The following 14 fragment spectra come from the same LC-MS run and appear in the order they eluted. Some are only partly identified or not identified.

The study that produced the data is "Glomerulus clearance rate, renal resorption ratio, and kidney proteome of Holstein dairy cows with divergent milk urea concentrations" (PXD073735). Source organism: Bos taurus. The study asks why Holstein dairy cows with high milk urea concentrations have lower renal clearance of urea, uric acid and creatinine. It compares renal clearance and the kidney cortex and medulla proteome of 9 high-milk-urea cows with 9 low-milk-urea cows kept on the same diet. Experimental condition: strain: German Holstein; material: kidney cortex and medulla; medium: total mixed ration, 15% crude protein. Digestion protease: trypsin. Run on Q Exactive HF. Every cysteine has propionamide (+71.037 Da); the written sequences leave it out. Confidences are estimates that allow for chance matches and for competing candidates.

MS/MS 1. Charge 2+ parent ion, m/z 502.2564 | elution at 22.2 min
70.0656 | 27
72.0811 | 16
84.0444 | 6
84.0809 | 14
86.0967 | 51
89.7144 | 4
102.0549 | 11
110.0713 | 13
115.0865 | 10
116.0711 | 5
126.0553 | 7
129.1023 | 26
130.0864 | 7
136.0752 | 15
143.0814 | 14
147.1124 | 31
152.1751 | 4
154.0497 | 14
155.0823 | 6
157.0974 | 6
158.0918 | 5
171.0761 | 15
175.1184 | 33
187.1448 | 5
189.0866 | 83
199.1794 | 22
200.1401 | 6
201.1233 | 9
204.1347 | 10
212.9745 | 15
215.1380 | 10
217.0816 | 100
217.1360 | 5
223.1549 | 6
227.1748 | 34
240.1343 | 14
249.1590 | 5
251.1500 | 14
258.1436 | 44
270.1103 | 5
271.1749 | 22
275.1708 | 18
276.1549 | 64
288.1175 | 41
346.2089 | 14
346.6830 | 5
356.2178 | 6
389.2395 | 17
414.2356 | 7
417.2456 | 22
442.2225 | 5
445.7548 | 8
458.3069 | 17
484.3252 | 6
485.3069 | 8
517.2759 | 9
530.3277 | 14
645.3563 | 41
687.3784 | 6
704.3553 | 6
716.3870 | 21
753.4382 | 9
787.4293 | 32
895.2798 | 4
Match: SEAAN[Deamidated]LAAAGK [confident, 99%]
Mass error: +0.1 ppm
Protein match: ATP synthase F(1) complex subunit gamma, mitochondrial (ATP5F1C, P05631)
Peak identities:
- immonium E-H2O, 84.0444
- immonium K-NH3, 84.0809
- immonium L/I, 86.0967
- immonium E, 102.0549
- int AA-CO, 115.0865
- y(1)-H2O, 129.1023
- y(1)-NH3, 130.0864
- int AA, 143.0814
- y(1), 147.1124
- a(2), 189.0866
- y(2), 204.1347
- b(2), 217.0816
- y(3)-NH3, 258.1436
- b(3)-H2O, 270.1103
- y(3), 275.1708
- b(3), 288.1175
- y(4), 346.2089
- y(5), 417.2456
- y(6), 530.3277
- y(7), 645.3563
- y(8), 716.3870
- y(9), 787.4293

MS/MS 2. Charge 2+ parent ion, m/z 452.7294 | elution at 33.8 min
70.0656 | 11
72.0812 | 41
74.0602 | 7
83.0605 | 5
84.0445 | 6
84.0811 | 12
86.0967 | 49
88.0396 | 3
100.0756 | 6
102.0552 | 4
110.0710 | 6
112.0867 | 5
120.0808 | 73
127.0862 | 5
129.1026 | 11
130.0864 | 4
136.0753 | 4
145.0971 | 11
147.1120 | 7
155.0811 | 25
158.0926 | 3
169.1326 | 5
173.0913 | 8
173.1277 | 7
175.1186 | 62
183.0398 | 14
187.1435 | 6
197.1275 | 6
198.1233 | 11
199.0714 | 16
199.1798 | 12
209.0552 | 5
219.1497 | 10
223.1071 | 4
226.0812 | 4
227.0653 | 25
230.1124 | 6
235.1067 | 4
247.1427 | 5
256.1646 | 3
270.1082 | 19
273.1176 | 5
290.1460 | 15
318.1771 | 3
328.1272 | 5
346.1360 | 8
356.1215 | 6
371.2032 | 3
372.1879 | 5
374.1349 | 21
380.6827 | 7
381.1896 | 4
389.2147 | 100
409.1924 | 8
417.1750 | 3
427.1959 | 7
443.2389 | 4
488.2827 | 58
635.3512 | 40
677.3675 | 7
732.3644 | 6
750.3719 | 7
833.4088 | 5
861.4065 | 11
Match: AT[Dehydrated]DFVVDR [possible, 50%]; else ATD[Dehydrated]FVVDR [possible, 40%]
Positional isomers that this scan does not fully resolve.
Protein match: Isocitrate dehydrogenase [NADP], mitochondrial (IDH2, Q04467)
Peak identities for the leading candidate:
- immonium V, 72.0812
- immonium D, 88.0396
- immonium R-NH3, 112.0867
- immonium F, 120.0808
- a(2), 127.0862
- b(2), 155.0811
- y(1)-NH3, 158.0926
- y(1), 175.1186
- int T[Dehydrated]D, 199.0714
- int FV-CO, 219.1497
- int FV, 247.1427
- b(3), 270.1082
- y(2)-NH3, 273.1176
- y(2), 290.1460
- y(5)²⁺, 318.1771
- y(3)-H2O, 371.2032
- y(3)-NH3, 372.1879
- y(3), 389.2147
- b(4), 417.1750
- y(4), 488.2827
- y(5), 635.3512
- y(6)-H2O, 732.3644
- y(6), 750.3719
- y(7), 833.4088

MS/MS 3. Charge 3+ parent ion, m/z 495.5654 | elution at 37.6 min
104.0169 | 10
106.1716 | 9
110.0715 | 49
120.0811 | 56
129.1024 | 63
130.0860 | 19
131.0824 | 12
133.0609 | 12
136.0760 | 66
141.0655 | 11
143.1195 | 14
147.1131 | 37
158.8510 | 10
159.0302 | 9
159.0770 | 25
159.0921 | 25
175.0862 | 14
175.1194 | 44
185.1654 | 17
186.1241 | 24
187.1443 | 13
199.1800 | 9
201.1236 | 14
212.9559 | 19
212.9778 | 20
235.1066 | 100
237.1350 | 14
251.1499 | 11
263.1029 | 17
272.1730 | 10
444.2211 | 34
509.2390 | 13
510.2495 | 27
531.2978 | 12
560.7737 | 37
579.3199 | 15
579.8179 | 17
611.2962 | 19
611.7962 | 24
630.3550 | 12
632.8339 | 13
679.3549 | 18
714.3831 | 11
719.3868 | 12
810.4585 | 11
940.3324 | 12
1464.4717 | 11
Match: DFTTGENFKGPDR with an M+1 precursor [confident, 99%]
Protein match: Sulfhydryl oxidase (QSOX2, E1BBS6)
Peak identities:
- immonium F, 120.0811
- y(1), 175.1194
- a(2), 235.1066
- b(2), 263.1029
- y(4), 444.2211
- y(9)²⁺, 510.2495
- y(10)²⁺, 560.7737
- y(11)²⁺, 611.2962
- y(11)²⁺+i, 611.7962
- y(6), 719.3868

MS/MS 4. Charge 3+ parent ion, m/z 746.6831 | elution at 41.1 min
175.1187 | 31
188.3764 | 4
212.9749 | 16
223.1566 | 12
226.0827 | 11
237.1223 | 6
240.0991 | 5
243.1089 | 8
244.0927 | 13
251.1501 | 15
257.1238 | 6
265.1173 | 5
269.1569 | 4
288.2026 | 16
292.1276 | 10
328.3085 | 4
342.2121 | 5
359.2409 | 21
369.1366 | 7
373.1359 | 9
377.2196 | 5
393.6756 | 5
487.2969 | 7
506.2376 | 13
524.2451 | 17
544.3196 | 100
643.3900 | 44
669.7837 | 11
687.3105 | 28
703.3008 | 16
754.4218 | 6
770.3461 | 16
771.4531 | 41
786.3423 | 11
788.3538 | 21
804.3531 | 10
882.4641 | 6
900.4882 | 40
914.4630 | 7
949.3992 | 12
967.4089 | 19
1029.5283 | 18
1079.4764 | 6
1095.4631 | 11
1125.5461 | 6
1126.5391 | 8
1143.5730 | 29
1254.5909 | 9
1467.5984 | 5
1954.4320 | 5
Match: none found

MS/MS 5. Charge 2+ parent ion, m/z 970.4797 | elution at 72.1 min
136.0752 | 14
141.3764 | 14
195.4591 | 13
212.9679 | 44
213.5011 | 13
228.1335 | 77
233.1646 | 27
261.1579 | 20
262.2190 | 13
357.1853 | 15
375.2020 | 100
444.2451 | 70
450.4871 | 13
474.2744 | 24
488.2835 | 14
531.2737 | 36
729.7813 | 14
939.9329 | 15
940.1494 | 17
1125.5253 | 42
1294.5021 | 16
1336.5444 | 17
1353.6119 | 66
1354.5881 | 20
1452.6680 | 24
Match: INFLVNNGGGQ[Deamidated]FFSPAEK [possible, 60%]; else INFLVNN[Deamidated]GGGQFFSPAEK [unlikely, 15%]; else something else [unlikely, 25%]
Positional isomers that this scan does not fully resolve.
Peak identities for the leading candidate:
- b(2), 228.1335
- int FL-CO, 233.1646
- int FL, 261.1579
- b(3)-H2O, 357.1853
- b(3), 375.2020
- y(4), 444.2451
- b(4), 488.2835
- y(5), 531.2737
- y(11), 1125.5253
- y(13), 1353.6119
- y(14), 1452.6680

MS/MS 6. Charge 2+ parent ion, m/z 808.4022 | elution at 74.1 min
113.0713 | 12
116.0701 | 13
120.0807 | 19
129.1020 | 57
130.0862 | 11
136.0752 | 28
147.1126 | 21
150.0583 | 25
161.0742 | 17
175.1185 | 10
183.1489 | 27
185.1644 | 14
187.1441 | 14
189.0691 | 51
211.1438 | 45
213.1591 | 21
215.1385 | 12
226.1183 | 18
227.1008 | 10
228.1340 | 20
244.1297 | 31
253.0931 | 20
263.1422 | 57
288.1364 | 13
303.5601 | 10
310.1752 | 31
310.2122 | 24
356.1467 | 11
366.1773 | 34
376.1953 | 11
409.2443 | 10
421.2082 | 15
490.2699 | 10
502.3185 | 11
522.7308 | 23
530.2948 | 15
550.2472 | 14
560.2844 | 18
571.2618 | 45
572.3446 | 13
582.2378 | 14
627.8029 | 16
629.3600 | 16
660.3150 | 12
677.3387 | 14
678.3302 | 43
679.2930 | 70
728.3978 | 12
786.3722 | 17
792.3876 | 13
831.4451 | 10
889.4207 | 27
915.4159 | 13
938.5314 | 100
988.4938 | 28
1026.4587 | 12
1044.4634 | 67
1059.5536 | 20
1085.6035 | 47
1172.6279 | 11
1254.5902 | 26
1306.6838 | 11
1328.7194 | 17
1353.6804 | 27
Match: DHLPPPEEEPLVLM [confident, 99%]
Mass error: -4.0 ppm
Protein match: NADH-cytochrome b5 reductase 3 (CYB5R3, P07514)
Peak identities:
- y(1), 150.0583
- b(2), 253.0931
- y(2), 263.1422
- int PLV, 310.2122
- int PEE, 356.1467
- b(3), 366.1773
- int PPPE, 421.2082
- b(9)²⁺, 522.7308
- int PPPEE, 550.2472
- b(5), 560.2844
- b(10)²⁺, 571.2618
- y(5), 572.3446
- int PPEEE, 582.2378
- b(11)²⁺, 627.8029
- b(12)²⁺, 677.3387
- int PPPEEE, 679.2930
- b(7), 786.3722
- b(8), 915.4159
- b(9)-H2O, 1026.4587
- b(9), 1044.4634
- b(11), 1254.5902
- b(12), 1353.6804

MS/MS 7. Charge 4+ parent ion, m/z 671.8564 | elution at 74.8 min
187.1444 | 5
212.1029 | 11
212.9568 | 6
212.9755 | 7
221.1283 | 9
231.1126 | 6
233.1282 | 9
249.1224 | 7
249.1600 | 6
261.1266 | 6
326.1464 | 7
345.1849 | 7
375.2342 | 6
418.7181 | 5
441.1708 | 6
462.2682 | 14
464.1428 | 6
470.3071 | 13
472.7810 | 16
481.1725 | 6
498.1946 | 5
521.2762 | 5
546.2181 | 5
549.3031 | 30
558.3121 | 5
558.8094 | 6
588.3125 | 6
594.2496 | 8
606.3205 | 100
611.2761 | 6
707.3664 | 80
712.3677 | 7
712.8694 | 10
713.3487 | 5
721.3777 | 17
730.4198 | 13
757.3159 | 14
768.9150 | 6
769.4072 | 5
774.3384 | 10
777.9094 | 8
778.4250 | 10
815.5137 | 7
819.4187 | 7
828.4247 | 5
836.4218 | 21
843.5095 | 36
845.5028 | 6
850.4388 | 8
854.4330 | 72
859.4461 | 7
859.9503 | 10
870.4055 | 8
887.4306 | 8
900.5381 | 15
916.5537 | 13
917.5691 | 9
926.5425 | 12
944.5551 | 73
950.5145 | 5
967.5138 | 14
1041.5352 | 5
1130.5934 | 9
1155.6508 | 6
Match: VTLRPYLTPNNN[Deamidated]GLYIFTGSSTVR [likely, 80%]; else VTLRPYLTPNN[Deamidated]NGLYIFTGSSTVR [unlikely, 15%]
Positional isomers that this scan does not fully resolve.
Protein match: Aminopeptidase N (ANPEP, P79098)
Peak identities for the leading candidate:
- int PN, 212.1029
- int FT-CO, 221.1283
- int FT-H2O, 231.1126
- int FT, 249.1224
- int PNN, 326.1464
- y(7)-H2O²⁺, 345.1849
- y(3), 375.2342
- y(8)-H2O²⁺, 418.7181
- int PNNN[Deamidated], 441.1708
- y(4), 462.2682
- b(4), 470.3071
- b(8)²⁺, 472.7810
- int PNNN[Deamidated]G, 498.1946
- y(5), 549.3031
- y(6)-H2O, 588.3125
- y(6), 606.3205
- int PNNN[Deamidated]GL, 611.2761
- y(7), 707.3664
- b(13)-H2O²⁺, 712.3677
- b(13)-NH3²⁺, 712.8694
- b(13)²⁺, 721.3777
- b(6), 730.4198
- b(14)-H2O²⁺, 768.9150
- b(14)-NH3²⁺, 769.4072
- b(14)²⁺, 777.9094
- a(7), 815.5137
- y(8)-H2O, 836.4218
- b(7), 843.5095
- b(15)-H2O²⁺, 850.4388
- y(8), 854.4330
- b(15)²⁺, 859.4461
- b(15)²⁺+i, 859.9503
- a(8), 916.5537
- b(8)-H2O, 926.5425
- b(8), 944.5551
- y(9), 967.5138
- y(10), 1130.5934
- b(10), 1155.6508

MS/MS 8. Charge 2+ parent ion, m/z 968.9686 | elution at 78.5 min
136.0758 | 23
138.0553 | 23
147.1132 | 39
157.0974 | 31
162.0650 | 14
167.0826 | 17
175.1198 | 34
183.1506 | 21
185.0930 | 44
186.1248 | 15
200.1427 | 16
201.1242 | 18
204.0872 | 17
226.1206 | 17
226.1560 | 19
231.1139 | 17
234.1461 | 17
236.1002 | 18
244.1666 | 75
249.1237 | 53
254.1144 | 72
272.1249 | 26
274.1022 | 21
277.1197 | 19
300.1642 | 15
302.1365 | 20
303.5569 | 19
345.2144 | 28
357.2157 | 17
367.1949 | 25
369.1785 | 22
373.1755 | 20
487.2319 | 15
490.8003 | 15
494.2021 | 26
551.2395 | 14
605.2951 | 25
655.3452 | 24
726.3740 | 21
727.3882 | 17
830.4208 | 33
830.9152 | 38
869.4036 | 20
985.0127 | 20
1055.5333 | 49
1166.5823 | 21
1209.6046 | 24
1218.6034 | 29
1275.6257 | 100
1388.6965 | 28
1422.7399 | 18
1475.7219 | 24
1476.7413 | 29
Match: EFPSSLGYSELAFYTPK with an M+1 precursor [confident, 99%]
Protein match: Vacuolar protein sorting-associated protein 18 homolog (VPS18, A6QR33)
Peak identities:
- immonium Y, 136.0758
- y(1), 147.1132
- y(2)-H2O, 226.1560
- y(2), 244.1666
- a(2), 249.1237
- int PSS-H2O, 254.1144
- int PSS, 272.1249
- b(2), 277.1197
- y(3), 345.2144
- int PSSLGY, 605.2951
- y(5), 655.3452
- y(6), 726.3740
- y(15)²⁺, 830.4208
- y(15)²⁺+i, 830.9152
- y(9), 1055.5333
- y(10), 1218.6034
- y(11), 1275.6257
- y(12), 1388.6965
- y(13), 1475.7219

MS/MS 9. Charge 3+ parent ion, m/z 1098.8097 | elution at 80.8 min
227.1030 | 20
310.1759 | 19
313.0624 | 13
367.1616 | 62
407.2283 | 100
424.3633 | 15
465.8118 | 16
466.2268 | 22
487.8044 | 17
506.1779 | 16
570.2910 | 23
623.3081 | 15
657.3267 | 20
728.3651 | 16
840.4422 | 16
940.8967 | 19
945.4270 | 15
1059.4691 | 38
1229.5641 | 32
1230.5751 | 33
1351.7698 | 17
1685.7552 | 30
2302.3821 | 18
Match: GCN[Deamidated]GGFM[Oxidation]TEAFQYIIDNNGIDSEASYPYK with an M+2 precursor [likely, 65%]; else GCNGGFM[Oxidation]TEAFQYIIDNN[Deamidated]GIDSEASYPYK with an M+2 precursor [unlikely, 15%]; else something else [unlikely, 20%]
Peak identities for the leading candidate:
- y(2), 310.1759
- y(3), 407.2283
- y(4), 570.2910
- y(5), 657.3267
- y(6), 728.3651
- y(9), 1059.4691
- y(11), 1229.5641
- y(11)+i, 1230.5751
- y(15), 1685.7552

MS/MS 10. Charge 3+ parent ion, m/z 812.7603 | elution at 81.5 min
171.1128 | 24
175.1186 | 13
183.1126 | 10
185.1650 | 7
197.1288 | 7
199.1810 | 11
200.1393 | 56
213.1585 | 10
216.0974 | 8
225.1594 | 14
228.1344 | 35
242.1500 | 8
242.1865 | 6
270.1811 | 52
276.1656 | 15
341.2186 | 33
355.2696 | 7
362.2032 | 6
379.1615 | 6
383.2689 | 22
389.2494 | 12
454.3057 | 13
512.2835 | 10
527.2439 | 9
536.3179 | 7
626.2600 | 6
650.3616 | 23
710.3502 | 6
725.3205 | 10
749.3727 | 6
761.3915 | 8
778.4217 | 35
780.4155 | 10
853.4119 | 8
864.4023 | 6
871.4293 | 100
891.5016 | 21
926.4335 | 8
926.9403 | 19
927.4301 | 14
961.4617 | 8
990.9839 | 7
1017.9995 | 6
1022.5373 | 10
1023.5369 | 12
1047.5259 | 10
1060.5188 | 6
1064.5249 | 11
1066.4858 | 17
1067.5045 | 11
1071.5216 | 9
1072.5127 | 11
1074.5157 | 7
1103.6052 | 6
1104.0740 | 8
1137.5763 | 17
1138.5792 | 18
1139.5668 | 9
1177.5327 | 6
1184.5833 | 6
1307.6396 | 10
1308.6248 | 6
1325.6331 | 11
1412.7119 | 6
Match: NLILKPGGSLDGMDMLQNFLTR with an M+3 precursor [confident, 99%]
Protein match: Neurolysin, mitochondrial (NLN, A2VDQ5)
Peak identities:
- y(1), 175.1186
- a(2), 200.1393
- b(2), 228.1344
- y(2), 276.1656
- b(3), 341.2186
- int ILK, 355.2696
- y(3), 389.2494
- b(4), 454.3057
- int PGGSLD, 527.2439
- y(4), 536.3179
- y(5), 650.3616
- y(6)-NH3, 761.3915
- y(6), 778.4217
- y(7), 891.5016
- y(17)²⁺, 926.4335
- y(17)²⁺+i, 926.9403
- y(8), 1022.5373
- y(8)+i, 1023.5369
- y(9), 1137.5763
- y(9)+i, 1138.5792
- y(11)-H2O, 1307.6396
- y(11), 1325.6331

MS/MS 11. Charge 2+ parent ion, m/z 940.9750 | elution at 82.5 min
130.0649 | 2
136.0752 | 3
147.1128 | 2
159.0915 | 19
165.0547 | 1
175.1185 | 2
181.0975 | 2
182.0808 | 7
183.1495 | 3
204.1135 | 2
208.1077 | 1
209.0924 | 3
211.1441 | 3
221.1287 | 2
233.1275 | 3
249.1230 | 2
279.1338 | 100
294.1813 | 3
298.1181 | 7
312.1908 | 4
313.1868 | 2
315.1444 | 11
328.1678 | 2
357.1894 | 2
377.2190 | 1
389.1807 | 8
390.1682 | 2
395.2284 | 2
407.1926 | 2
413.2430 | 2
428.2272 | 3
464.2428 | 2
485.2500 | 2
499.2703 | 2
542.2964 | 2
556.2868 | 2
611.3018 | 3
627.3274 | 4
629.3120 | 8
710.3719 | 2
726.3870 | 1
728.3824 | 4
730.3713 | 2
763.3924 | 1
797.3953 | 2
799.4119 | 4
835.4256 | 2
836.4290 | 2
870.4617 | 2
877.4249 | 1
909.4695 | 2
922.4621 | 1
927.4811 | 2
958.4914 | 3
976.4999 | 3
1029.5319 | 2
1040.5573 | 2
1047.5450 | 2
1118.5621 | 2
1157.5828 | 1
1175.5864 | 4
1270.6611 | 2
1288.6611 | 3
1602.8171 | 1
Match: FTPLTTTDVAAGLWQPY [confident, 99%]
Mass error: -0.1 ppm
Protein match: D-amino acid oxidase (DAO, A0AAA9TVT1)
Peak identities:
- immonium Y, 136.0752
- immonium W, 159.0915
- y(1), 182.0808
- int PL-CO, 183.1495
- int PL, 211.1441
- a(2), 221.1287
- b(2), 249.1230
- y(2), 279.1338
- int TPL-H2O, 294.1813
- int TPL, 312.1908
- int AAGL, 313.1868
- int WQ, 315.1444
- b(3)-H2O, 328.1678
- int GLW, 357.1894
- y(3)-H2O, 389.1807
- y(3)-NH3, 390.1682
- y(3), 407.1926
- int LWQ, 428.2272
- int GLWQ, 485.2500
- b(5)-H2O, 542.2964
- int PLTTTD, 629.3120
- y(6), 763.3924
- b(8), 877.4249
- b(9)-H2O, 958.4914
- b(9), 976.4999
- b(10)-H2O, 1029.5319
- b(10), 1047.5450
- b(11), 1118.5621
- b(12)-H2O, 1157.5828
- b(12), 1175.5864
- b(13)-H2O, 1270.6611
- b(13), 1288.6611
- b(15), 1602.8171

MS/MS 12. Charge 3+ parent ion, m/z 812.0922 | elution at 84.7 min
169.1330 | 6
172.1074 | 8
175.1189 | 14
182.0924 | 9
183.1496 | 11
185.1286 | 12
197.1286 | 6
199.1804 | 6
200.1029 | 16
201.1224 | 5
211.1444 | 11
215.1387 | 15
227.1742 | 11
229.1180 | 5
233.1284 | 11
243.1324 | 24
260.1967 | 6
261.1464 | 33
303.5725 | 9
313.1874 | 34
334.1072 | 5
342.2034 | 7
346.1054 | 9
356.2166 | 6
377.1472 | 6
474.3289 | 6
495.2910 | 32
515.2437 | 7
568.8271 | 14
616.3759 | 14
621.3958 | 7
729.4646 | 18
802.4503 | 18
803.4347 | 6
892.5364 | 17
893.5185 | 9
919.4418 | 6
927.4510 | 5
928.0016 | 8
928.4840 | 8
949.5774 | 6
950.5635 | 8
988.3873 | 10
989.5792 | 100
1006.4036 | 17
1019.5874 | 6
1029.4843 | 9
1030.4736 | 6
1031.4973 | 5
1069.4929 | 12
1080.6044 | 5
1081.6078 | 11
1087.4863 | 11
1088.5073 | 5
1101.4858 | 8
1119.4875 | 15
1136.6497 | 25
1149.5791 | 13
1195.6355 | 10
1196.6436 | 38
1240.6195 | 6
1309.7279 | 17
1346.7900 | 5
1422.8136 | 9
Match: ALADSLDQADSPIFPYLNTLLR with an M+1 precursor [probable, 90%]
Protein match: Exosome complex exonuclease RRP44 (DIS3, F1N1R4)
Peak identities:
- y(1), 175.1189
- b(2), 185.1286
- y(8)²⁺, 495.2910
- y(9)²⁺, 568.8271
- y(5), 616.3759
- y(6), 729.4646
- y(7), 892.5364
- y(8), 989.5792
- b(11)-H2O, 1069.4929
- b(11), 1087.4863
- y(9), 1136.6497
- y(11), 1346.7900

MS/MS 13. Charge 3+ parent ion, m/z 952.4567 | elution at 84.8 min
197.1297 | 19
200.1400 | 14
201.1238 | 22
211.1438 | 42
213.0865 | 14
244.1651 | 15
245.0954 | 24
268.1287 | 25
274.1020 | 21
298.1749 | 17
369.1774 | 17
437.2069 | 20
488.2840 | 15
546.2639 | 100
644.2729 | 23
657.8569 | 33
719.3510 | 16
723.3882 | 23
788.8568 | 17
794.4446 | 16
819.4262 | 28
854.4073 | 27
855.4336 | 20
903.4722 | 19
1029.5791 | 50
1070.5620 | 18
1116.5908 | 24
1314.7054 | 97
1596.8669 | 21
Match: DASLMDMNSFSPLMPTSPLSMINQVK with an M+1 precursor [probable, 90%]
Protein match: Sorting nexin 7 (SNX7, F2Z4F6)
Peak identities:
- b(3), 274.1020
- int SPL, 298.1749
- b(4)-H2O, 369.1774
- y(4), 488.2840
- y(12)²⁺, 657.8569
- y(13)²⁺, 723.3882
- y(7), 819.4262
- y(9), 1029.5791
- y(10), 1116.5908
- y(12), 1314.7054

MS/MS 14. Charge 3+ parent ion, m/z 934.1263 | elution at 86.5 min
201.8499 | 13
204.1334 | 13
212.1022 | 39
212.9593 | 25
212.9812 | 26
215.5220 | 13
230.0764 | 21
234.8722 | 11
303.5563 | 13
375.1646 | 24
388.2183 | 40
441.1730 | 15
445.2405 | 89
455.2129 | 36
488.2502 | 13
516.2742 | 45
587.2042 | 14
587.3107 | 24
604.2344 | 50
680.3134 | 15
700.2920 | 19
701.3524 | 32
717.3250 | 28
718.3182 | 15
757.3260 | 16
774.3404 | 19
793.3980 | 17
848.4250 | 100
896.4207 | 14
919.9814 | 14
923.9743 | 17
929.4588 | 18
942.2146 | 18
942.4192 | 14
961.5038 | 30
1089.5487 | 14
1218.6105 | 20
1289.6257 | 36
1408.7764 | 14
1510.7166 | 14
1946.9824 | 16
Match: DNPNYLGPAPLEDIAEQIFNAAGPSGK with an M+2 precursor [confident, 99%]
Protein match: Putative glutathione-specific gamma-glutamylcyclotransferase 2 (CHAC2, Q0IIH4)
Peak identities:
- y(2), 204.1334
- int NP, 212.1022
- b(2), 230.0764
- int PNY, 375.1646
- y(4), 388.2183
- b(4), 441.1730
- y(5), 445.2405
- int PLED, 455.2129
- int PNYL, 488.2502
- y(6), 516.2742
- b(5)-NH3, 587.2042
- y(7), 587.3107
- b(5), 604.2344
- b(6)-NH3, 700.2920
- y(8), 701.3524
- b(6), 717.3250
- b(7)-NH3, 757.3260
- b(7), 774.3404
- y(9), 848.4250
- y(18)-H2O²⁺, 919.9814
- b(9), 942.4192
- y(10), 961.5038
- y(11), 1089.5487
- y(12), 1218.6105
- y(13), 1289.6257